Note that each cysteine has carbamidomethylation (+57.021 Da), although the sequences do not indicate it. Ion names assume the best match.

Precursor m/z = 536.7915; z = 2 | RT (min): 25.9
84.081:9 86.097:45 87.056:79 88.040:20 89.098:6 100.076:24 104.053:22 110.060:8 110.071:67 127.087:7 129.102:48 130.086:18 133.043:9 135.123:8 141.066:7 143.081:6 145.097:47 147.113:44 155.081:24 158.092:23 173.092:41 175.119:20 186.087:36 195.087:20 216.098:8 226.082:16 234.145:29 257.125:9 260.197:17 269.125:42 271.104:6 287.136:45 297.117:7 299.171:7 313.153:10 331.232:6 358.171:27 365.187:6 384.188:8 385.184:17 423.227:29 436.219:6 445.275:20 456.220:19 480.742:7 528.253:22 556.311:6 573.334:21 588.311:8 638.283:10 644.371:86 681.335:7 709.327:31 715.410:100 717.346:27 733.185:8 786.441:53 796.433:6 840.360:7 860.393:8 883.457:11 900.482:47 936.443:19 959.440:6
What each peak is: y(1) 147.113; y(2) 260.197; y(3) 331.232; y(4) 445.275; y(5) 573.334; y(6) 644.371; y(7) 715.410; y(8) 786.441; y(9) 900.482; b(2) 173.092; b(3) 287.136; b(4) 358.171; y(1)-H2O 129.102; y(1)-NH3 130.086; y(5)-NH3 556.311; y(9)-NH3 883.457; b(2)-H2O 155.081; b(3)-H2O 269.125; a(2) 145.097; internal-AA 143.081; internal-NA-CO 158.092; internal-NA 186.087; internal-TN 216.098; internal-NAA 257.125; internal-NAI 299.171; internal-AAQN 385.184; Imm-K-NH3 84.081; Imm-L/I 86.097; Imm-N 87.056
Sequences that fit:
1. ATNAAAQNAIK 99%
Modifications: none
Elemental formula: C44H77N15O16
Theoretical neutral mass: 1071.5673 Da
Matched intensity: 64%
Cleavages seen: 9 of 10
Observed mass: 1071.568 Da
Order not fixed by the main ion series: A1-T2

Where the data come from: Sampled organism(s): Homo sapiens. The sample: strain: HCA2-hTert; material: primary fibroblasts; genotype: ATG7 knockout; treatment: heavy SILAC labeling (13C6 Arg, 13C6 Lys); time: 2 days of labeling; medium: SILAC MEM with 15% dialyzed FBS; setting: confluent quiescent culture. The method of fragmentation was HCD.